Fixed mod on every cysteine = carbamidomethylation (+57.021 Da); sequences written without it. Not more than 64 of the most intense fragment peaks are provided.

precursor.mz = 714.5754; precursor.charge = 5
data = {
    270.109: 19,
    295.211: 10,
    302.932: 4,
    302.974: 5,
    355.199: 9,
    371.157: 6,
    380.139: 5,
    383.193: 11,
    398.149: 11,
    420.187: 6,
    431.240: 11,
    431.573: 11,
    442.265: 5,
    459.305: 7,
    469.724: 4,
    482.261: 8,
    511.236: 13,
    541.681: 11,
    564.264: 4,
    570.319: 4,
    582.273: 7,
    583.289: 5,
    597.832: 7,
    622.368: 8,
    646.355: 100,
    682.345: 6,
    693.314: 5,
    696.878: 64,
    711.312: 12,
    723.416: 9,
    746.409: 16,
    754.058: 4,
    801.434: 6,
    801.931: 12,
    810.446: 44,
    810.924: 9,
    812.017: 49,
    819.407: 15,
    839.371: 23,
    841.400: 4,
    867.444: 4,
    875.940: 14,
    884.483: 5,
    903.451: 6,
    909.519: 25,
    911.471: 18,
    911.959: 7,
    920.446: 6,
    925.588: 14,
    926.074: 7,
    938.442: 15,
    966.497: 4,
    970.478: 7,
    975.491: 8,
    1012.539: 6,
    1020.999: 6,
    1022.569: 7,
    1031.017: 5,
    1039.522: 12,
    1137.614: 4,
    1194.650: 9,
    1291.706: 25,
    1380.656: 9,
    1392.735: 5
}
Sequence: EMHLAEQVTNNLKELAQQVTPGDIVSTYGVRK, 99%
Calculated mass: 3567.8355 Da; Error: +1.4 ppm; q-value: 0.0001; Organism: Homo sapiens; Residues whose order the peaks leave open: E1-H3, T9-L12, K13-E14, D23-I24, G29-K32
Peak identities: {"int PGD": 270.109, "int VTPG": 355.199, "int TPGD": 371.157, "b3-18": 380.139, "int PGDI": 383.193, "b3": 398.149, "b7(2+)": 420.187, "y12(3+)": 431.240, "y12(3+) 13C": 431.573, "int KELA": 442.265, "y4": 459.305, "b8(2+)": 469.724, "int PGDIV": 482.261, "b4": 511.236, "b5-18": 564.264, "b5": 582.273, "y11(2+)": 597.832, "y5": 622.368, "y12(2+)": 646.355, "b6-18": 693.314, "y13(2+)": 696.878, "b6": 711.312, "y6": 723.416, "y14(2+)": 746.409, "y15-18(2+)": 801.434, "y15-17(2+)": 801.931, "y7": 810.446, "b14(2+)": 819.407, "b7": 839.371, "b15-17(2+)": 867.444, "b15(2+)": 875.940, "y8": 909.519, "b16(2+)": 911.471, "b8-18": 920.446, "b8": 938.442, "b17-18(2+)": 966.497, "b17(2+)": 975.491, "b18-17(2+)": 1031.017, "b18(2+)": 1039.522, "y10": 1137.614, "y11": 1194.650, "y12": 1291.706, "b12": 1380.656, "y13": 1392.735}

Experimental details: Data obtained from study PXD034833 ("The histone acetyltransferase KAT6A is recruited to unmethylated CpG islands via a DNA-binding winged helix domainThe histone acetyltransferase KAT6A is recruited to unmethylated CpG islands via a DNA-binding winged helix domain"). The biological source of the sample is Homo sapiens. Sample details: strain: HEK293; material: cells; extract: FLAG immunoprecipitation. The digestion used trypsin. The instrument in this experiment was Q Exactive HF; ions were fragmented by HCD.